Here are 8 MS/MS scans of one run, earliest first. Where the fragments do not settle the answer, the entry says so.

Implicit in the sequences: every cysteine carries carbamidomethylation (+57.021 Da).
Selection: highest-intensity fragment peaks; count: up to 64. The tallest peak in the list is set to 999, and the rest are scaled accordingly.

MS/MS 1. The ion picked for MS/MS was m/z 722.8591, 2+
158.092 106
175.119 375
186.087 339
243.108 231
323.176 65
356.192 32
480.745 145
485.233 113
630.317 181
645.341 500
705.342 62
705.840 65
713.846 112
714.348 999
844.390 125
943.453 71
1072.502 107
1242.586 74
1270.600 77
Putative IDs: {"NAGLEVTDANRER": "confident, 99%"}
Explained peaks: y1 = 175.119; y5 = 645.341; y8++ = 480.745; y11++ = 630.317; b2 = 186.087; b3 = 243.108; b4 = 356.192; b5 = 485.233; b12 = 1270.600; y7-NH3 = 844.390; y8-NH3 = 943.453; y9-NH3 = 1072.502; a2 = 158.092; precursor-NH3++ = 714.348

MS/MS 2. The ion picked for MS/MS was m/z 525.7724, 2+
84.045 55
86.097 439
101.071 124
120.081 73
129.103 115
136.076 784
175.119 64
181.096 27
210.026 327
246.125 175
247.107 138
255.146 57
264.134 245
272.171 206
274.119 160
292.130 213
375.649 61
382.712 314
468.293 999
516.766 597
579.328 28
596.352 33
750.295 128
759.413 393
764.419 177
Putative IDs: {"QYYQPVPR": "confident, 99%"}
Explained peaks: y1 = 175.119; y2 = 272.171; y4 = 468.293; y5 = 596.352; y6 = 759.413; b2 = 292.130; y2-NH3 = 255.146; y5-NH3 = 579.328; b2-H2O = 274.119; a1 = 101.071; a2 = 264.134; precursor-H2O++ = 516.766; Q-NH3 immonium = 84.045; Y immonium = 136.076

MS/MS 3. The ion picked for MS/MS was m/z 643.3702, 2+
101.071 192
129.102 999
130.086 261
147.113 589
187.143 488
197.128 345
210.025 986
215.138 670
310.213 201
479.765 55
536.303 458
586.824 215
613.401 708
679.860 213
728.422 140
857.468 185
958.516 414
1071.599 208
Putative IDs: {"ITLTEDPKAAVK": "possible, 50%", "LTLTEDPKAAVK": "possible, 50%"}
Explained peaks under the best match: y1 = 147.113; y6 = 613.401; y7 = 728.422; y8 = 857.468; y9 = 958.516; y9++ = 479.765; y10 = 1071.599; y10++ = 536.303; y11++ = 586.824; b2 = 215.138; y1-H2O = 129.102; y1-NH3 = 130.086; b2-H2O = 197.128; b3-H2O = 310.213; a2 = 187.143

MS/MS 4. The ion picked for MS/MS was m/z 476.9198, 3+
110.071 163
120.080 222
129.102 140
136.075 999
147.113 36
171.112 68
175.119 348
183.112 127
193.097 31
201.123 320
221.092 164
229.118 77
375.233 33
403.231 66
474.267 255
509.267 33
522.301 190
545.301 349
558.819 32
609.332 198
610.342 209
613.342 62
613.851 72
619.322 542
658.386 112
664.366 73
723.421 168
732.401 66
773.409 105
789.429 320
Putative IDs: {"ATNGQALDLAAVER": "probable, 90%"}
Explained peaks: y1 = 175.119; y3 = 403.231; y4 = 474.267; y5 = 545.301; y6 = 658.386; y7 = 773.409

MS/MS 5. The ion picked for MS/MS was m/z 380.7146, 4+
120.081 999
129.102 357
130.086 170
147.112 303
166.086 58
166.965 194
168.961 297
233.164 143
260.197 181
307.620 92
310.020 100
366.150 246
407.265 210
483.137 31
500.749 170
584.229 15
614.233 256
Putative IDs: {"KEDLKAAEDLFLK": "probable, 90%"}
Explained peaks: y1 = 147.112; y2 = 260.197; y3 = 407.265; b9++ = 500.749; y1-H2O = 129.102; y1-NH3 = 130.086; F immonium = 120.081

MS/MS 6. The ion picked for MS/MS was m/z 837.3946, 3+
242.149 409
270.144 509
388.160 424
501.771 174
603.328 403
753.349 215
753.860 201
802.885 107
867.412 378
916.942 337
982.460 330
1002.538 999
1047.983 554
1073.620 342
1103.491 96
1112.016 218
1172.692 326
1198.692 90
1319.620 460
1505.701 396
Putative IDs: {"SSIQMMVEVWSDDPLSSEWRK": "probable, 90%"}
Explained peaks: y8 = 1002.538; y8++ = 501.771; y11 = 1319.620; y12 = 1505.701; y12++ = 753.349; y13++ = 802.885; y14++ = 867.412; y15++ = 916.942; y16++ = 982.460; y17++ = 1047.983; y18++ = 1112.016; y18-NH3++ = 1103.491; b3-H2O = 270.144; internal IQ = 242.149

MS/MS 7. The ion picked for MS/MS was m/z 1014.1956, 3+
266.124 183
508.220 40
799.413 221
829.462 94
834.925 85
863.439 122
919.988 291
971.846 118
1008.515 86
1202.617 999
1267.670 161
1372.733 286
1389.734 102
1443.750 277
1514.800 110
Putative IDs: {"GAHNQSNALAALALGHAAGLPFEPMLEALR": "probable, 90%"}
Explained peaks: y7 = 829.462; y10 = 1202.617; y12 = 1372.733; y13 = 1443.750; y14 = 1514.800; b3 = 266.124; b5 = 508.220; b15 = 1389.734; b17++ = 799.413; b18++ = 834.925; b19++ = 863.439; b20++ = 919.988; precursor-NH3+++ = 1008.515

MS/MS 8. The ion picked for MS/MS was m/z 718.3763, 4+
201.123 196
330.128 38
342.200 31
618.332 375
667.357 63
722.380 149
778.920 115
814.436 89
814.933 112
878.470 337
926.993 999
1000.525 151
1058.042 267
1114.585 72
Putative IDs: {"SLEEALLDFPGAAIVISHDRWFLDR": "probable, 90%"}
Explained peaks: y11++ = 722.380; y12++ = 778.920; y13++ = 814.436; y15++ = 878.470; y16++ = 926.993; y16+++ = 618.332; y17++ = 1000.525; y17+++ = 667.357; y18++ = 1058.042; y19++ = 1114.585; b2 = 201.123; internal EEA = 330.128; internal LLD = 342.200; y13++ iso1 = 814.933

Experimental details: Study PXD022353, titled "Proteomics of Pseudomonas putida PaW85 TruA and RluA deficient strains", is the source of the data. Sample source (organism): Pseudomonas putida KT2440. Experimental condition: strain: PaW85 (KT2440 isogenic); material: whole cells; genotype: rluA deletion; medium: M9 glucose + casamino acids; time: mid-log phase. Cleaved with trypsin. MS instrument: LTQ Orbitrap XL.